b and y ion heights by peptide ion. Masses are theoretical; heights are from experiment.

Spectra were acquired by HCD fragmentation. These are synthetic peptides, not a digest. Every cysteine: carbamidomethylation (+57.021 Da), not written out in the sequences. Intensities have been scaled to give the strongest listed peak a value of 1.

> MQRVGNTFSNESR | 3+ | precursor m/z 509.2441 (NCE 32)
  175.119:0.050 "y1"
  260.106:0.020 "b2"
  262.151:0.180 "y2"
  343.674:0.030 "b6²⁺"
  370.172:0.010 "y6²⁺"
  391.194:0.070 "y3"
  394.198:0.060 "b7²⁺"
  416.207:0.050 "b3"
  505.237:0.220 "y4"
  515.276:0.020 "b4"
  572.297:0.050 "b5"
  592.269:1.000 "y5"
  633.813:0.110 "y11²⁺"
  686.340:0.190 "b6"
  697.842:0.180 "y12²⁺"
  739.337:0.220 "y6"
  787.388:0.210 "b7"
  840.385:0.040 "y7"
  934.456:0.020 "b8"

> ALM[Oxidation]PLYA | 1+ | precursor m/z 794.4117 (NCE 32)
  185.128:0.310 "b2"
  253.118:0.620 "y2"
  332.164:0.610 "b3"
  366.202:0.070 "y3"
  429.217:0.230 "b4"
  463.255:1.000 "y4"
  542.301:0.210 "b5"
  610.291:0.060 "y5"
  705.364:0.070 "b6"

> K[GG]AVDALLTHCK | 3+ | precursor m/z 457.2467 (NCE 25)
  147.113:0.020 "y1"
  222.605:0.040 "y3²⁺"
  264.642:0.010 "b4²⁺"
  273.129:0.180 "y4²⁺"
  300.161:0.030 "b5²⁺"
  307.143:0.240 "y2"
  314.182:0.080 "b2"
  329.671:0.280 "y5²⁺"
  356.703:0.020 "b6²⁺"
  386.213:0.090 "y6²⁺"
  413.251:0.100 "b3"
  421.731:0.160 "y7²⁺"
  444.202:0.330 "y3"
  463.769:0.020 "b8²⁺"
  479.245:0.090 "y8²⁺"
  528.278:0.130 "b4"
  528.779:0.260 "y9²⁺"
  532.298:0.030 "b9²⁺"
  545.250:1.000 "y4"
  564.298:0.200 "y10²⁺"
  599.315:0.630 "b5"
  612.314:0.020 "b10²⁺"
  658.334:0.700 "y5"
  712.399:0.600 "b6"
  771.418:0.080 "y6"
  825.483:0.070 "b7"
  842.455:0.050 "y7"
  926.531:0.020 "b8"
  957.482:0.050 "y8"
  1056.551:0.020 "y9"
  1127.588:0.010 "y10"

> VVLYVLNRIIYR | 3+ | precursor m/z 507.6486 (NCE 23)
  199.144:0.150 "b2"
  312.228:0.030 "b3"
  474.293:0.020 "y7²⁺"
  523.827:0.080 "y8²⁺"
  605.359:0.230 "y9²⁺"
  661.901:1.000 "y10²⁺"
  711.435:0.100 "y11²⁺"

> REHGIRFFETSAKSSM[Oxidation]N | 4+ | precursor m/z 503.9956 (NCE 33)
  133.061:0.857 "y1"
  212.109:0.154 "b3²⁺"
  286.151:0.066 "b2"
  375.212:0.088 "b6²⁺"
  391.537:0.385 "b9³⁺"
  425.219:0.154 "b10³⁺"
  448.746:0.099 "b7²⁺"
  522.280:0.363 "b8²⁺"
  549.618:0.121 "b14³⁺"
  578.629:0.176 "b15³⁺"
  582.255:0.088 "y5"
  586.802:1.000 "b9²⁺"
  637.325:0.187 "b10²⁺"
  653.292:0.154 "y6"
  680.841:0.187 "b11²⁺"
  716.360:0.275 "b12²⁺"
  740.324:0.132 "y7"
  780.408:0.132 "b13²⁺"

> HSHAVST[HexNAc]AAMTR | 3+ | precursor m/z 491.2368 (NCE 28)
  175.119:0.110 "y1"
  217.101:0.030 "b4²⁺"
  225.098:1.000 "b2"
  266.635:0.040 "b5²⁺"
  276.167:0.020 "y2"
  310.151:0.080 "b6²⁺"
  362.157:0.120 "b3"
  407.207:0.090 "y3"
  433.194:0.350 "b4"
  478.244:0.200 "y4"
  532.263:0.240 "b5"
  549.281:0.220 "y5"
  619.295:0.040 "b6"

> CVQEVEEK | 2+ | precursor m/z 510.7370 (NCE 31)
  147.113:0.298 "y1"
  260.106:0.690 "b2"
  276.155:0.238 "y2"
  388.165:0.143 "b3"
  405.198:0.393 "y3"
  504.266:0.357 "y4"
  633.309:0.524 "y5"
  745.319:0.226 "b6"
  761.368:1.000 "y6"
  860.436:0.155 "y7"

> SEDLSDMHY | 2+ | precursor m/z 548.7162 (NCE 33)
  182.081:0.830 "y1"
  217.082:1.000 "b2"
  319.140:0.950 "y2"
  332.109:0.790 "b3"
  450.181:0.370 "y3"
  565.208:0.180 "y4"
  652.240:0.710 "y5"
  765.324:0.320 "y6"
  880.351:0.690 "y7"